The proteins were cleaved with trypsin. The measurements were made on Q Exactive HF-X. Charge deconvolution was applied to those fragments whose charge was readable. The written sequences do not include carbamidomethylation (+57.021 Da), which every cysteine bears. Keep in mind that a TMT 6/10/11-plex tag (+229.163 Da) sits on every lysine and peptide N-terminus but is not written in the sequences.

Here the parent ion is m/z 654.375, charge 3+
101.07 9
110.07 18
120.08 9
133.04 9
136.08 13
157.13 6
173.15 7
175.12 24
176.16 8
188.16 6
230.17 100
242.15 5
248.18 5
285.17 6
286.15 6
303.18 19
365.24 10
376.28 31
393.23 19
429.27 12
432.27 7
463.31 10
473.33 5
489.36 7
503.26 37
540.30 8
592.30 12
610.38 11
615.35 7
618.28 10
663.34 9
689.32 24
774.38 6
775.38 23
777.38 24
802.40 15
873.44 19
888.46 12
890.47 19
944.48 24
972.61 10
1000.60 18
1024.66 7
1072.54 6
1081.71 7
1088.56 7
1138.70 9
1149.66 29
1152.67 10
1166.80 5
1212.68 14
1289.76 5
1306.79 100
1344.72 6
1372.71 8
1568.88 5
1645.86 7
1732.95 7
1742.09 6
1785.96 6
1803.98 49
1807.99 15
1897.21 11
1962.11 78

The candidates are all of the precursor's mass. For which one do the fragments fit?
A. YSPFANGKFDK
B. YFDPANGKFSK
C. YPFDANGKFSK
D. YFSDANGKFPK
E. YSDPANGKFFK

B - YFDPANGKFSK. Matched b and y ion counts: 3 for A, 9 for B, 7 for C, 6 for D and 3 for E.

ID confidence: near certain
Fragment annotation:
  120.08 imm F
  136.08 imm Y
  230.17 cleaved tag
  365.24 a1
  376.28 y1
  393.23 b1
  463.31 y2
  540.30 b2
  610.38 y3
  1024.66 y5
  1138.70 y6
  1289.76 y8-NH3
  1306.79 y8
  1568.88 y10